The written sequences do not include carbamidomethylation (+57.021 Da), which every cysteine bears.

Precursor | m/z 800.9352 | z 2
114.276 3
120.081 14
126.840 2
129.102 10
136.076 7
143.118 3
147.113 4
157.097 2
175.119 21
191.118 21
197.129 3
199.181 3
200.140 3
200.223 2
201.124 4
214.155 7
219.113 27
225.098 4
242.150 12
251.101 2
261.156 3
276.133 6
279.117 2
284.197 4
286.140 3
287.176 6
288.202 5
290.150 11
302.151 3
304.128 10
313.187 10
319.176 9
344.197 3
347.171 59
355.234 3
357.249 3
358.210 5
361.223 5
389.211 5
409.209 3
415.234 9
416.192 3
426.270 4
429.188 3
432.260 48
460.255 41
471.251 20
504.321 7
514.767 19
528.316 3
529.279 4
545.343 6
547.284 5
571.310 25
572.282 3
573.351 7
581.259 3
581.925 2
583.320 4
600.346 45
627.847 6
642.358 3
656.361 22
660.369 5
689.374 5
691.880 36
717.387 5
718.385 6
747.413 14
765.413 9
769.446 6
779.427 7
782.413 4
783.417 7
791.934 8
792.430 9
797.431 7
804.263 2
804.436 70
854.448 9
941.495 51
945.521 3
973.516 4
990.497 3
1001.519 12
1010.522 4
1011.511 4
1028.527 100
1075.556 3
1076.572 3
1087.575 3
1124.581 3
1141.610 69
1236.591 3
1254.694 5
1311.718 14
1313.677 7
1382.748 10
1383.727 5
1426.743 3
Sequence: AFAGIISHGFPNTLR
Match confidence: 99%
PTMs: none
Molecular formula: C74H113N21O19
Share of listed intensity explained: 79%
Backbone bonds with an ion: 12 of 14
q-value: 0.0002
Measured neutral mass: 1599.856 Da
Ion assignments: 120.081 imm(F) | 175.119 y1 | 191.118 a2 | 201.124 internal-IS | 219.113 b2 | 225.098 internal-SH | 242.150 internal-AGI | 276.133 internal-FAG | 284.197 internal-GII | 288.202 y2 | 290.150 b3 | 302.151 internal-GFP | 319.176 a4 | 347.171 b4 | 355.234 internal-AGII | 416.192 internal-GFPN | 429.188 internal-SHGF | 432.260 a5 | 460.255 b5 | 471.251 y8²⁺ | 514.767 y9²⁺ | 571.310 y10²⁺ | 583.320 y5-NH3 | 600.346 y5 | 627.847 y11²⁺ | 642.358 b7-H2O | 656.361 y12²⁺ | 660.369 b7 | 691.880 y13²⁺ | 747.413 y6 | 765.413 y14²⁺ | 791.934 parent-H2O²⁺ | 792.430 parent-H2O²⁺ M+1 | 797.431 b8 | 804.436 y7 | 854.448 b9 | 941.495 y8 | 1001.519 b10 | 1010.522 y9-H2O | 1028.527 y9 | 1124.581 y10-NH3 | 1141.610 y10 | 1254.694 y11 | 1311.718 y12 | 1382.748 y13 | 1426.743 b14

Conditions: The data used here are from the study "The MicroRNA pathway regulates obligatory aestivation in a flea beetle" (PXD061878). The sample derives from Psylliodes chrysocephalus. Sample details: material: whole body, adult females (pool of 4). Enzyme used for proteolysis: trypsin. Tandem mass spectra were obtained on Q Exactive by means of HCD fragmentation.